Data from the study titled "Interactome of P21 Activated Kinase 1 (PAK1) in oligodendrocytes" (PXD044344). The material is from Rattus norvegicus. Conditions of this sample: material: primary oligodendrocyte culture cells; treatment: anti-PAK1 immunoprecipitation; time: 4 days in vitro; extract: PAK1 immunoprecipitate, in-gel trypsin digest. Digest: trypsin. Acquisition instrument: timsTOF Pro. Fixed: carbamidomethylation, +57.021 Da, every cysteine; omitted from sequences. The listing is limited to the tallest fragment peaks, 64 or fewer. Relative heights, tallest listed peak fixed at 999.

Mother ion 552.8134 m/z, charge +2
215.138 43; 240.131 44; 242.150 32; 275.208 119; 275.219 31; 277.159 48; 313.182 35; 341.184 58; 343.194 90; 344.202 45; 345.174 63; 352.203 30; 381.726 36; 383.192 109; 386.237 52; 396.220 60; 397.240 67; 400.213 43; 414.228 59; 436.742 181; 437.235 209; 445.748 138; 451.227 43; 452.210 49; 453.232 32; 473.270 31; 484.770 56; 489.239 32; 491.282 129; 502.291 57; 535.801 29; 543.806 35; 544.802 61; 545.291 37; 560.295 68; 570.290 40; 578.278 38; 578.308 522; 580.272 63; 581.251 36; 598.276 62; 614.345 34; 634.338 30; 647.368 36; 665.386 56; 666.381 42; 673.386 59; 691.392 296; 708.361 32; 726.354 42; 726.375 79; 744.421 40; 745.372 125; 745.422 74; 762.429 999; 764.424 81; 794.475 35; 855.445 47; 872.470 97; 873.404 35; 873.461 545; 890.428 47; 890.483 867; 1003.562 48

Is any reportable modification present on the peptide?
Modifications to report: none.

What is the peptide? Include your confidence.
- TLQALSSEKK: 99%

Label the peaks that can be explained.
b2 = 215.138, y2 = 275.208, int(LQA) = 313.182, b3 = 343.194, int(SEK) = 345.174, y7^2+ = 381.726, y3-H2O = 386.237, b4-H2O = 396.220, int(QALS) = 400.213, b4 = 414.228, y8-H2O^2+ = 436.742, y8-NH3^2+ = 437.235, y8^2+ = 445.748, y4-H2O = 473.270, y4 = 491.282, y9^2+ = 502.291, precursor-H2O^2+ = 543.806, y5-H2O = 560.295, y5 = 578.308, b6 = 614.345, y6-H2O = 673.386, y6 = 691.392, y7-H2O = 744.421, y7 = 762.429, y8-H2O = 872.470, y8-NH3 = 873.461, y8 = 890.483, y9 = 1003.562

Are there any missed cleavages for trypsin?
1, C-terminal to K9.